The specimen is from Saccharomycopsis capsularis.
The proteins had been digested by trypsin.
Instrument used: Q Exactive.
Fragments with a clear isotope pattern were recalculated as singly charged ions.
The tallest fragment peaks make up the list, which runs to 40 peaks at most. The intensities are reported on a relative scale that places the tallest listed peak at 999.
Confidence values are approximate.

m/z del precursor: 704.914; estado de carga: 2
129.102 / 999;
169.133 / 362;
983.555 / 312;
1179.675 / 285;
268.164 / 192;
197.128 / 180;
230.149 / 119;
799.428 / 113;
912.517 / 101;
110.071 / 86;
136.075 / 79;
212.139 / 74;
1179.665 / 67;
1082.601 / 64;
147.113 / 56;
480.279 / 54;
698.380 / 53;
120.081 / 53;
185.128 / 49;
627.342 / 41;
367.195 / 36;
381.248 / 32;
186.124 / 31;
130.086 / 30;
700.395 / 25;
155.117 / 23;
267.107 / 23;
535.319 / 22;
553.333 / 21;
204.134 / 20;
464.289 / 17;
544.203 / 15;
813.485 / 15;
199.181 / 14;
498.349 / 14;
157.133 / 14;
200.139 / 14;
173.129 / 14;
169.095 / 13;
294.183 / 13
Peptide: TKPVALTAFLGYK
Est. probability: 98%
PTMs: none
Backbone bonds with an ion: 10 of 12
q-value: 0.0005
Source protein: Large ribosomal subunit protein uL3 (DASC09_044400, A0AAV5QS49)
Residues: 38-50
Residues whose order the peaks leave open: T1-K2, G11-Y12
Marked peaks:
120.081 immonium F
129.102 y1-H2O
130.086 y1-NH3
136.075 immonium Y
147.113 y1
212.139 b2-H2O
230.149 b2
268.164 internal PVA
367.195 y3
381.248 internal PVAL
480.279 y4
553.333 internal PVALTA
627.342 y5
698.380 y6
799.428 y7
912.517 y8
983.555 y9
1082.601 y10
1179.675 y11